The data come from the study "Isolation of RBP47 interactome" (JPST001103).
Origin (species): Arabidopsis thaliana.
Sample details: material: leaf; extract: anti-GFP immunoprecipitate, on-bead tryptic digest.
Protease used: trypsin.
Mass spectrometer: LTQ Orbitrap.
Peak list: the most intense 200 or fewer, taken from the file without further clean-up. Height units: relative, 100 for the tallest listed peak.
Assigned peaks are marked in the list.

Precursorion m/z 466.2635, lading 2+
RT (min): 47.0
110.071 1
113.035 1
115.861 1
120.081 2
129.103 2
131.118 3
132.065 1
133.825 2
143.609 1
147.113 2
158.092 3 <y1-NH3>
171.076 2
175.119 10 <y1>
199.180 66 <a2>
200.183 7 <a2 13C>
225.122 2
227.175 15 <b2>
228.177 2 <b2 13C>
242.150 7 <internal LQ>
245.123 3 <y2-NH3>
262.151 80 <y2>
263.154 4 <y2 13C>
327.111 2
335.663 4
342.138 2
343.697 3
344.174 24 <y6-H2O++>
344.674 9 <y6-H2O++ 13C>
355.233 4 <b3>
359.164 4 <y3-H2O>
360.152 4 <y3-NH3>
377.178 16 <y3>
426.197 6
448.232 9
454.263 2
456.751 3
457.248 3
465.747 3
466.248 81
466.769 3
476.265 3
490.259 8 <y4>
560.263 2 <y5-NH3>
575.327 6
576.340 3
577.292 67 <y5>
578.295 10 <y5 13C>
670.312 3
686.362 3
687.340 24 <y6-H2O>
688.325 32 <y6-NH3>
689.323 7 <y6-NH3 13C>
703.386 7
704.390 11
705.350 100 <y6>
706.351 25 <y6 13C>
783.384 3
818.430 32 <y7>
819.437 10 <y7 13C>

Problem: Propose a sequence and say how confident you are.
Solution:
- ILQSLDSR: 0.99

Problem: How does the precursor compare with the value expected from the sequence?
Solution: The theoretical value, m/z 466.2640, yields a relative error of -1.1 ppm.

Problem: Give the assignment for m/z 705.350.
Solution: Assignment for m/z 705.350: y6, i.e. the last 6 residues (QSLDSR), charge 1+.

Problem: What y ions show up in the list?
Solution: y1, y2, y3, y4, y5, y6 and y7.